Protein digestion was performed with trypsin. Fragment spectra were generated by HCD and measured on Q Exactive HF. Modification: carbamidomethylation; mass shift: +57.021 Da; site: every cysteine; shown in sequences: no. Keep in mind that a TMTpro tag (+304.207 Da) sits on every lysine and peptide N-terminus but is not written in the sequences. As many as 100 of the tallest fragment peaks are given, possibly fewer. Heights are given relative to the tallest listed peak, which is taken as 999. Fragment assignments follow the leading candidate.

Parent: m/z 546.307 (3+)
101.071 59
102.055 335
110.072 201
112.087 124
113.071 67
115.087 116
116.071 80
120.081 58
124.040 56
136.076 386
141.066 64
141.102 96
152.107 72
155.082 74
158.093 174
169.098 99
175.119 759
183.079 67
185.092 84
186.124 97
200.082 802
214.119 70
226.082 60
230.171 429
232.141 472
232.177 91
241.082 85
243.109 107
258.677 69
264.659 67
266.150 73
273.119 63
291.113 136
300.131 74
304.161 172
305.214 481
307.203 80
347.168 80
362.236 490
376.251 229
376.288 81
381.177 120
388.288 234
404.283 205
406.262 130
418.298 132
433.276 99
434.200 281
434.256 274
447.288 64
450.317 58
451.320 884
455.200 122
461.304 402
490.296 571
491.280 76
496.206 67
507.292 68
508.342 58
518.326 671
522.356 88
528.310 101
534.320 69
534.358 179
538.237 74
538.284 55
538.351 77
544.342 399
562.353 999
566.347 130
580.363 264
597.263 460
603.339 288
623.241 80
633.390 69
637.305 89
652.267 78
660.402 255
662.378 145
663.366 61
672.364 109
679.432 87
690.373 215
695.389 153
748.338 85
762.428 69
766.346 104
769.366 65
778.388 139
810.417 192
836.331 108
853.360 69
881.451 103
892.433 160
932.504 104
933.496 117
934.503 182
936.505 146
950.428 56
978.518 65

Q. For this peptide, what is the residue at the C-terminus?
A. Lysine, written K.

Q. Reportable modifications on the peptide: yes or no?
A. Yes, it carries deamidation on N7.

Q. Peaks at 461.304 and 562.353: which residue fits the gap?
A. It works out to 101.049, which fits threonine (T) (residue mass 101.048).

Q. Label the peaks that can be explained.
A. {"y1 +K": 451.320, "y2 +E": 580.363, "y3 +D": 695.389, "y4 +N(deam)": 810.417, "y5 +A": 881.451, "y7 2+ +PP": 538.284, "b1 +V": 404.283, "b2 +G": 461.304, "b3 +T": 562.353, "b3-H2O": 544.342, "a1": 376.288, "a3": 534.358, "PPA internal": 266.150, "PPAN(deam) internal": 381.177, "PPAN(deam)D internal": 496.206, "imm(E)": 102.055, "cleaved tag": 305.214}

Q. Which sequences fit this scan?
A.
1) VGTPPAN(deam)DEK, probability 99%

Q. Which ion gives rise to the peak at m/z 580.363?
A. What appears at m/z 580.363 is y2, namely the last 2 residues (EK), charge 1+.

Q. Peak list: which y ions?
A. y1, y2, y3, y4, y5 and y7.

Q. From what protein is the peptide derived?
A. Thioredoxin-like protein CDSP32, chloroplastic (CDSP32, Q9SGS4), residues 65 to 74 (shared; other genes: 1).

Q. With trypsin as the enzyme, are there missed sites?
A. Missed sites: 0.